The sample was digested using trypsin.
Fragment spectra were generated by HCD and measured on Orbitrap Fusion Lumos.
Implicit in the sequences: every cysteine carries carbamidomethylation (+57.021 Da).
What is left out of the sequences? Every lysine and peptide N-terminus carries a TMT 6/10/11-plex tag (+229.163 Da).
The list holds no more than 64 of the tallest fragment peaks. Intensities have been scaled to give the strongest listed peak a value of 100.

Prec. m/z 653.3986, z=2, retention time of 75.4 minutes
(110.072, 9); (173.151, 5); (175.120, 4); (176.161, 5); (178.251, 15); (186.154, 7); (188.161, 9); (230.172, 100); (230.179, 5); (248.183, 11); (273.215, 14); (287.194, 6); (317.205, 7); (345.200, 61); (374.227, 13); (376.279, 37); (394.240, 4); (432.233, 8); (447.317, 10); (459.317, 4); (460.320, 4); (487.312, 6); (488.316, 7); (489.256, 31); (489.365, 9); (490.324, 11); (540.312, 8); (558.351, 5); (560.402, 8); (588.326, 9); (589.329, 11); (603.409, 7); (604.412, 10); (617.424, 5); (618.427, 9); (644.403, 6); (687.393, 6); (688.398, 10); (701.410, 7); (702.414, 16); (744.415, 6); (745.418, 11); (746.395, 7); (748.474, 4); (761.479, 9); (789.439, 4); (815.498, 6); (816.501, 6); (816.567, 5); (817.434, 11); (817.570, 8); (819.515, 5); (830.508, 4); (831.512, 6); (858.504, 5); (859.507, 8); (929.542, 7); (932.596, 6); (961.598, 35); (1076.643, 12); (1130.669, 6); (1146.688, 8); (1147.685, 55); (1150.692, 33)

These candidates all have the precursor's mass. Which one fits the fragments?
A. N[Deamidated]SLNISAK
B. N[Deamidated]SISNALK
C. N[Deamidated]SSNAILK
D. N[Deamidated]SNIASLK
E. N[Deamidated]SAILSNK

B (N[Deamidated]SISNALK). Match counts for b and y ions: 6 for A, 9 for B, 6 for C, 6 for D and 5 for E.

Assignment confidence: 99%
Fragment annotation: 230.172 is tag ion | 317.205 is a1 | 345.200 is b1 | 376.279 is y1 | 432.233 is b2 | 489.365 is y2 | 560.402 is y3 | 746.395 is b5 | 761.479 is y5 | 789.439 is a6 | 817.434 is b6 | 961.598 is y7